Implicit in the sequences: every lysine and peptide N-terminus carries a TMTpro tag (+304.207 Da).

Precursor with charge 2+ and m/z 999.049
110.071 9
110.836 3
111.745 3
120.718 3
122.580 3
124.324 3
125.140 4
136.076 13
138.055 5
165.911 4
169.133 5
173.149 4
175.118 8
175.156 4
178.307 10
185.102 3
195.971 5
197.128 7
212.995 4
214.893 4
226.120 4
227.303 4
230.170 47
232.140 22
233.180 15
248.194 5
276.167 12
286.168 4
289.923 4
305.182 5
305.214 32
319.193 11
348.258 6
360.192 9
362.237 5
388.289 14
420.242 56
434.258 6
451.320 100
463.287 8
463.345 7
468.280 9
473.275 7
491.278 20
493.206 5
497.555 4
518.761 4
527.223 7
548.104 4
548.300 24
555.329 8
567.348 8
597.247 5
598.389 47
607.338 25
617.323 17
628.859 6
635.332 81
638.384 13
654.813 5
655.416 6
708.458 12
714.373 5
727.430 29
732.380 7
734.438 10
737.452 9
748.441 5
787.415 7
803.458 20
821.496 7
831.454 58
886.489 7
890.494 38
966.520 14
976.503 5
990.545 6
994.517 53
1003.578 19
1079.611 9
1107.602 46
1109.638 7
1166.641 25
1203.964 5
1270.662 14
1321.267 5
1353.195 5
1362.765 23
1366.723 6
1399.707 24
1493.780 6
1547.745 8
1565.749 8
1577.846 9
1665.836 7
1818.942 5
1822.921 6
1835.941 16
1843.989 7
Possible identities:
* DAGSPVYLYEFK | high
Mods: only the fixed ones
Theoretical neutral mass: 1996.0803 Da
From protein: Carboxylesterase 4A (Ces4a, Q8R0W5)
Labelled peaks: y1 = 451.320; y2 = 598.389; y3 = 727.430; y4 = 890.494; y5 = 1003.578; y6 = 1166.641; y8 = 1362.765; y11 = 1577.846; b1 = 420.242; b2 = 491.278; b3 = 548.300; b4 = 635.332; b5 = 732.380; b6 = 831.454; b7 = 994.517; b8 = 1107.602; b9 = 1270.662; b10 = 1399.707; b4-18 = 617.323; b5-18 = 714.373; b7-18 = 976.503; a2 = 463.287; a4 = 607.338; a6 = 803.458; a7 = 966.520; a8 = 1079.611; int PV-28 = 169.133; int PV = 197.128; int PVY = 360.192; int PVYL = 473.275; immonium Y = 136.076; whole tag = 305.214

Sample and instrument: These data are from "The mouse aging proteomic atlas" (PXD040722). Sample: Mus musculus. The sample: strain: C57BL/6J; genotype: wild type; mixed in run: ages 6, 15, 24 and 30 months. Protease for the digest: trypsin. Analysis was carried out on Orbitrap Fusion Lumos.